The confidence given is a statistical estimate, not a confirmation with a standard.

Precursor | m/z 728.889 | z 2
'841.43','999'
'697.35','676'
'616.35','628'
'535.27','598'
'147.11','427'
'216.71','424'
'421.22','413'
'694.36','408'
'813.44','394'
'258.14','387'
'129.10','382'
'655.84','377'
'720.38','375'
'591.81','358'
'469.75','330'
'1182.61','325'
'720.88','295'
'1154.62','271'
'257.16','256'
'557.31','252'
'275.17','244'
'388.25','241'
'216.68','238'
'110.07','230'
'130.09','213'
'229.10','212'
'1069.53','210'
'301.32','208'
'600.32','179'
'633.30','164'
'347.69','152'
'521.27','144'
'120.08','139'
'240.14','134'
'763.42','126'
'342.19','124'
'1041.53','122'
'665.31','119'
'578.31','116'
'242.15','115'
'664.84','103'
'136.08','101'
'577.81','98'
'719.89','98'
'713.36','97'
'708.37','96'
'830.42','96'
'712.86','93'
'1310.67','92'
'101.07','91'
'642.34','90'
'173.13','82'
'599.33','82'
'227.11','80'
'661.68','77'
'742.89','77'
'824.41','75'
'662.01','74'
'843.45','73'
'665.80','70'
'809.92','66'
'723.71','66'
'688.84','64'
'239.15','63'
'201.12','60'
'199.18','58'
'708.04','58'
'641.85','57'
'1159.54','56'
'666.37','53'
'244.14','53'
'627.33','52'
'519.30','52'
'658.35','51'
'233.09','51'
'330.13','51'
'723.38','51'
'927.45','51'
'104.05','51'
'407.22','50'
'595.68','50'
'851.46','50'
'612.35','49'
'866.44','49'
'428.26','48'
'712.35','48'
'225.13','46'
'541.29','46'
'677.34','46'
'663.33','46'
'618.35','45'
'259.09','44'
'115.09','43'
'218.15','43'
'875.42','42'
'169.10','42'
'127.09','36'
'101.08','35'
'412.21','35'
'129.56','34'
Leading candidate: SRALEHFPMLQK
Confidence: 0.99
PTMs: none | Molecular formula: C65H105N19O17S | Explained intensity: 65% | Bonds covered: 9 of 11 | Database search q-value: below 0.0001 | Species: Mus musculus | Stretches of unproven order: S1-R2, A3-L4
What each peak is:
- 841.43: b7
- 616.35: y5
- 535.27: b9 2+
- 147.11: y1
- 421.22: b7 2+
- 694.36: b6
- 813.44: a7
- 258.14: y2-NH3
- 129.10: y1-H2O
- 655.84: b11 2+
- 720.38: parent-NH3 2+
- 591.81: b10 2+
- 469.75: b8 2+
- 1182.61: b10
- 1154.62: a10
- 257.16: y2-H2O
- 557.31: b5
- 275.17: y2
- 388.25: y3
- 110.07: imm H
- 130.09: y1-NH3
- 229.10: int PM
- 1069.53: b9
- 347.69: b6 2+
- 120.08: imm F
- 763.42: y6
- 342.19: int PML
- 1041.53: a9
- 242.15: int LQ
- 719.89: parent-H2O 2+
- 1310.67: b11
- 101.07: imm Q
- 599.33: y5-NH3
- 227.11: b2-NH3
- 824.41: b7-NH3
- 666.37: a6
- 244.14: b2
- 519.30: y4
- 104.05: imm M
- 428.26: b4
- 677.34: b6-NH3
- 412.21: b7-H2O 2+

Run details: Sample species: Mus musculus. Experimental condition: strain: C57BL/10J; extract: SDS lysate, MED FASP LysC and trypsin digest. Digestion was done with trypsin. Instrument: Q Exactive HF (fragmentation by HCD).